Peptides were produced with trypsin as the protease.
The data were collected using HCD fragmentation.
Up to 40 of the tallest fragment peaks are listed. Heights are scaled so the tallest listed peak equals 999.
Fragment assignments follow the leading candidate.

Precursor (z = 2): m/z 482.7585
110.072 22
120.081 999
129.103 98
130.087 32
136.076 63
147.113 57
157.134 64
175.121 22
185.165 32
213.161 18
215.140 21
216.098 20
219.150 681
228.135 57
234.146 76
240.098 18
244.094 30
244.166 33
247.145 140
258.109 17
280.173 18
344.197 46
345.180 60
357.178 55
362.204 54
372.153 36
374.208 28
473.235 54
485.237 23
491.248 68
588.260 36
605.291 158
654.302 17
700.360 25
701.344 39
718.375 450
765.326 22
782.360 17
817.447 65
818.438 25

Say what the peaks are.
immonium F 120.081, a2 219.150, y6 718.375, y5 605.291, b2 247.145, y1-18 129.103, y2 234.146, y4 491.248, y7 817.447, y3-17 345.180, y1 147.113, LN internal 228.135, LNE internal 357.178, y3 362.204, y4-18 473.235, y3-18 344.197, y6-17 701.344, y5-17 588.260, NEQ internal 372.153, VL-28 internal 185.165, y1-17 130.087, NE internal 244.094, y6-18 700.360, LNEQ internal 485.237, QS internal 216.098, EQ-18 internal 240.098, VL internal 213.161, EQ internal 258.109

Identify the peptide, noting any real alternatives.
FVLNEQSK
Chance of being right: 99%

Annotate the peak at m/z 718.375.
Identity of m/z 718.375: y6 - the last 6 residues (LNEQSK), charge 1+.

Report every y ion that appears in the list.
y1, y2, y3, y4, y5, y6 and y7.

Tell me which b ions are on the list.
b2.